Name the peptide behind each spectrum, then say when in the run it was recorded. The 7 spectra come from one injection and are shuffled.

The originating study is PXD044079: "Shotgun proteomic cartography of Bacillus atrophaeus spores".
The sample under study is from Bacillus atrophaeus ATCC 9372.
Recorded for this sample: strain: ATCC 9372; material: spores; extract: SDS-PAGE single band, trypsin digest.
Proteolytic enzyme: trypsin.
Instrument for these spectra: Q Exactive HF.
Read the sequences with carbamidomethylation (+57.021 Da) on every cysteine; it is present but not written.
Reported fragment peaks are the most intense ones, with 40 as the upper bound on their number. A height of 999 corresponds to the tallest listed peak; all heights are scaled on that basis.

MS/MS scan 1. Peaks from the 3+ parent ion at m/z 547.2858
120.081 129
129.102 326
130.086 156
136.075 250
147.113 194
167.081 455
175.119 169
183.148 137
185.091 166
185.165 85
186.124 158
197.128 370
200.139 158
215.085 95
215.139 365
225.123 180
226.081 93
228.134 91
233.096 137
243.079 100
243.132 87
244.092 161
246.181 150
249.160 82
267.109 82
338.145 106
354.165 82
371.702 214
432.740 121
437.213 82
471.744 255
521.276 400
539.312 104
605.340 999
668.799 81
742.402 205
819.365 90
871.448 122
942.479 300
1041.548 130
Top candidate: ELENIVAEHPLYGR
Confidence: 99%
Labelled peaks: Imm-Y (136.08), y1 (175.12), internal NI-CO (200.14), a2 (215.14), b2-H2O (225.12), internal EN-H2O (226.08), internal NI (228.13), b2 (243.13), internal EN (244.09), internal EH (267.11), internal AEH (338.15), b3-H2O (354.17), y6++ (371.70), internal VAEH (437.21), y8++ (471.74), y9++ (521.28), y5 (605.34), y6 (742.40), y7 (871.45), y8 (942.48), y9 (1041.55)
RT: 78.9 min

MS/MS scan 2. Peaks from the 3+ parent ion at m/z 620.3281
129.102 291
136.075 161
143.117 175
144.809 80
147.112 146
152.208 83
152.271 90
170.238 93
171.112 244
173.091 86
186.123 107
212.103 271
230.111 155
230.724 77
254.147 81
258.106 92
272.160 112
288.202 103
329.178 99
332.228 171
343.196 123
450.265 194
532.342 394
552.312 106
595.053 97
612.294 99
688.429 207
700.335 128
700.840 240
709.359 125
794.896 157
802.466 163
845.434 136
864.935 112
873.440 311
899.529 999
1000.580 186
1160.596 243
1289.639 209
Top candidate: IGTAVQECTPNGVTVGKK
Confidence: 99%
Labelled peaks: y1-H2O (129.10), a2 (143.12), y1 (147.11), b2 (171.11), internal TA (173.09), internal GK (186.12), internal PN (212.10), internal GTA (230.11), b3-H2O (254.15), internal QE (258.11), b3 (272.16), internal GTAV (329.18), y3 (332.23), b4 (343.20), y9++ (450.27), y5 (532.34), b6-H2O (552.31), y7 (688.43), y13-NH3++ (700.84), y13++ (709.36), y8 (802.47), y17-NH3++ (864.94), y17++ (873.44), y9 (899.53), y10 (1000.58), y11 (1160.60), y12 (1289.64)
RT: 46.6 min

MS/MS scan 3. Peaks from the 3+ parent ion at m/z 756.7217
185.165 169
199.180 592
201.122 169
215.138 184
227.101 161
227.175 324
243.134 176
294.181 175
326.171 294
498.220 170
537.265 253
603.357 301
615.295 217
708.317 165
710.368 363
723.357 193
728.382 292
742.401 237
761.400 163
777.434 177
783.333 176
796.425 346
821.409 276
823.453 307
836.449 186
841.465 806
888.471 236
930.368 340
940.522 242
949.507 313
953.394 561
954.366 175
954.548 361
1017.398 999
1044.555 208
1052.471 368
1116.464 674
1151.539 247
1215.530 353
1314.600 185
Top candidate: ILSEEGLVIVVVSM[Oxidation]DMNEFK
Confidence: 95%
Labelled peaks: a2 (199.18), internal LS (201.12), b2 (227.18), y2 (294.18), y4 (537.27), b7 (742.40), y6 (783.33), b8-H2O (823.45), b8 (841.47), y7 (930.37), b9 (954.55), y8 (1017.40), y9-CH4SO (1052.47), y9 (1116.46), y10-CH4SO (1151.54), y10 (1215.53), y11 (1314.60)
RT: 121.8 min

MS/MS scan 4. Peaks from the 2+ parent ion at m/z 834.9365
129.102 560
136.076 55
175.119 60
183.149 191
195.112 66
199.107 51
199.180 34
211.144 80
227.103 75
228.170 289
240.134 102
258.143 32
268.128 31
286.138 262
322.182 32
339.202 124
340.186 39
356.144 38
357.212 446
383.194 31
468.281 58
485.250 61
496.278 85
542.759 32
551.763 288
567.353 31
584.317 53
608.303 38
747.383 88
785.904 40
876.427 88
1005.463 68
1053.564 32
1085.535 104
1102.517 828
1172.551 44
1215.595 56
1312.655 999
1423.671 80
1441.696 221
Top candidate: VKEPLPEEYVYFR
Confidence: 99%
Labelled peaks: Imm-Y (136.08), y1 (175.12), internal EP-CO (199.11), b2-NH3 (211.14), internal EP (227.10), b2 (228.17), internal KE-H2O (240.13), internal KE (258.14), y2 (322.18), b3-H2O (339.20), b3-NH3 (340.19), internal PEE (356.14), b3 (357.21), internal KEPL (468.28), y3 (485.25), y8-H2O++ (542.76), y8++ (551.76), b5 (567.35), y4 (584.32), y9++ (608.30), y5 (747.38), y6 (876.43), y7 (1005.46), y8 (1102.52), y9 (1215.60), y10 (1312.66), y11 (1441.70)
RT: 85.7 min

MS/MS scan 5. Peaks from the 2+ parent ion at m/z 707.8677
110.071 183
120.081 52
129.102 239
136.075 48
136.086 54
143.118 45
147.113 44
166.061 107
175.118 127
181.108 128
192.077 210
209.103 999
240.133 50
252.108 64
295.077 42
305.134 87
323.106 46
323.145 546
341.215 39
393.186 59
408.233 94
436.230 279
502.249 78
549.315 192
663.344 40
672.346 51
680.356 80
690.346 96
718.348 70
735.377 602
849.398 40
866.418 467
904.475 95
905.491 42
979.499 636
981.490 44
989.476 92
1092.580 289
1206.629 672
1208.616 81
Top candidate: AHNILMPTFSQR
Confidence: 99%
Labelled peaks: Imm-H (110.07), Imm-F (120.08), y1 (175.12), a2 (181.11), b2 (209.10), internal HN (252.11), b3-H2O (305.13), b3 (323.15), internal NIL (341.22), a4 (408.23), b4 (436.23), b5 (549.32), y11-H2O++ (663.34), y11++ (672.35), b6 (680.36), y6-NH3 (718.35), y6 (735.38), y7-NH3 (849.40), y7 (866.42), y8 (979.50), y9 (1092.58), y10 (1206.63)
RT: 69.5 min

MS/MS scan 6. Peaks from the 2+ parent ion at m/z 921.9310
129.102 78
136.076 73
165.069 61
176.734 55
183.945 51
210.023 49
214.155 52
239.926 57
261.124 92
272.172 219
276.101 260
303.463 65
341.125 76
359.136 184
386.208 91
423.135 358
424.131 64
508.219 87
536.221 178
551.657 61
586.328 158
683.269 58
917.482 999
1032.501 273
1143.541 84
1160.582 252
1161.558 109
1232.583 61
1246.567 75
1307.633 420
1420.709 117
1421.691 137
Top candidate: M[Oxidation]QM[Oxidation]IFQDPYASLNPR
Confidence: 99%
Labelled peaks: Imm-Y (136.08), internal M[Oxidation]I (261.12), y2 (272.17), b2 (276.10), b3-CH4SO (359.14), y3 (386.21), b3 (423.14), b4 (536.22), y5 (586.33), y8 (917.48), y9 (1032.50), y10-NH3 (1143.54), y10 (1160.58), y11 (1307.63), y12 (1420.71)
RT: 94.4 min

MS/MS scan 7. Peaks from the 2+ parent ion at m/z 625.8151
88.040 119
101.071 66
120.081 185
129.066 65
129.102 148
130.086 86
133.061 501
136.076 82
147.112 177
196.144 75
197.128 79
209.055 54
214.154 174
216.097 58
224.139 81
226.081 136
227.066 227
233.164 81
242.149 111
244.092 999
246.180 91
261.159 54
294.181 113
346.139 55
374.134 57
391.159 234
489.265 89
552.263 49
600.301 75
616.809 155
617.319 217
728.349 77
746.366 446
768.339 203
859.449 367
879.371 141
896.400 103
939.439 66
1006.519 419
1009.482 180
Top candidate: QLIQSEEEFK
Confidence: 99%
Labelled peaks: a1 (101.07), Imm-F (120.08), y1-H2O (129.10), y1-NH3 (130.09), y1 (147.11), a2 (214.15), b2-H2O (224.14), b2 (242.15), y2 (294.18), y4 (552.26), precursor-H2O++ (616.81), y6 (768.34), y7-NH3 (879.37), y7 (896.40), b8-H2O (939.44), y8 (1009.48)
Probably mixed in: DQFLEQNEVK, 2+, precursor 625.31. Ions: b2 (244.09), y2 (246.18), b3 (391.16), y4 (489.27), y6 (746.37), y7 (859.45), y8 (1006.52)
RT: 61.3 min